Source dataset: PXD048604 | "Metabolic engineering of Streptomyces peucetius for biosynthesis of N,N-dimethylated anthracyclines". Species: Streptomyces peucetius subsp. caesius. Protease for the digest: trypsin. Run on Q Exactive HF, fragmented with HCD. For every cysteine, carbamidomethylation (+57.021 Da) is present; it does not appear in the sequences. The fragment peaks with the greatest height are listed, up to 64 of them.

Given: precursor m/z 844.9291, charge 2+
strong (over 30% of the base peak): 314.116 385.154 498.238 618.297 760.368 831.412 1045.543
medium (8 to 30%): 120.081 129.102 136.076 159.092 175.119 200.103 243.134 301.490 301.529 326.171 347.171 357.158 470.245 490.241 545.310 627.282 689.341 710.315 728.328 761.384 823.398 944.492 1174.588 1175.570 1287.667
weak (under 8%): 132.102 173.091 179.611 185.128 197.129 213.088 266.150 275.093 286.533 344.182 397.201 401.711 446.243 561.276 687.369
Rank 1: CLGALETLAAAGAWER (prob. 99%)
PTMs: only the fixed ones | Molecular formula: C73H117N21O23S | Mass error: +5.0 ppm | Matched intensity: 49% | Cleavages seen: 11 of 15 | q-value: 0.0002 | Order taken from the database: C1-A4, W14-E15
Fragment matches: {"175.119": "y1", "490.241": "y3", "561.276": "y4", "618.297": "y5", "689.341": "y6", "760.368": "y7", "831.412": "y8", "944.492": "y9", "1045.543": "y10", "1174.588": "y11", "1287.667": "y12", "185.128": "internal-AL", "200.103": "internal-AAG", "243.134": "internal-LE", "326.171": "internal-LET-H2O", "344.182": "internal-LET", "159.092": "immonium W"}